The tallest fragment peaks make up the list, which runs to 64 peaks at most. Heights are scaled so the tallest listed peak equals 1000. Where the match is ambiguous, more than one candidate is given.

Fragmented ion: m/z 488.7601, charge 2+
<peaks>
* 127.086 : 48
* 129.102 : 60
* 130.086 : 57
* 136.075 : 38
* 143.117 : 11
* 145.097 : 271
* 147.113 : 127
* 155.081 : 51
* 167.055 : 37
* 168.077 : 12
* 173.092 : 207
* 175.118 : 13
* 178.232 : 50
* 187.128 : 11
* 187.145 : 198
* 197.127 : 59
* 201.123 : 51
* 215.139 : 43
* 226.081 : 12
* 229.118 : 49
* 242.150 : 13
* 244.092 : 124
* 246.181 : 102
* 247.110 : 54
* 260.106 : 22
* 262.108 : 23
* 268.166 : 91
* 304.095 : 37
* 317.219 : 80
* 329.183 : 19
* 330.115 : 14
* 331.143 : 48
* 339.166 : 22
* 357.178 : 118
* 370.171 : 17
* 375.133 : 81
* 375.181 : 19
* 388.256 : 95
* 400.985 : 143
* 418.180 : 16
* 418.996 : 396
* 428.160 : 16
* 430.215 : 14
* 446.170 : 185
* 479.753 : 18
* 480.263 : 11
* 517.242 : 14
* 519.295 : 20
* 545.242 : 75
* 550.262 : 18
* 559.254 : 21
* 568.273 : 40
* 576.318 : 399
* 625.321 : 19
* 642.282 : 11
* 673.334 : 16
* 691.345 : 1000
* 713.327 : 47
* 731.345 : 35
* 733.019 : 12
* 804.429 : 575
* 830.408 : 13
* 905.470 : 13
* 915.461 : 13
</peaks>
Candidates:
* ATIDGMAAVK	firm
Calculated monoisotopic mass: 975.5059 Da
Bonds covered: 9 of 9
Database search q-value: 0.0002
Measured neutral mass: 975.506 Da
Annotation: y1-H2O at 129.102, y1-NH3 at 130.086, a2 at 145.097, y1 at 147.113, b2-H2O at 155.081, b2 at 173.092, internal TI-CO at 187.145, internal TI-H2O at 197.127, internal ID-CO at 201.123, internal TI at 215.139, internal ID at 229.118, internal AAV at 242.150, y2 at 246.181, internal GMA at 260.106, b3-H2O at 268.166, internal DGM at 304.095, y3 at 317.219, internal GMAA at 331.143, internal DGMA at 375.133, y4 at 388.256, p-H2O^2 at 479.753, y5 at 519.295, y6 at 576.318, y7-H2O at 673.334, y7 at 691.345, b8-H2O at 713.327, b8 at 731.345, y8 at 804.429, b9 at 830.408, y9 at 905.470

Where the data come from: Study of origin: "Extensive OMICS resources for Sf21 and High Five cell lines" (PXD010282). The study covers Spodoptera frugiperda and Trichoplusia ni. Recorded for this sample: strain: High Five; material: cells; extract: tryptic peptides, high pH reversed-phase prefractionated; method: MaxQuant Andromeda peak list, HCD FTMS. The digesting enzyme was trypsin. Processing: isotope clusters collapsed and converted to charge 1; other peaks left as measured.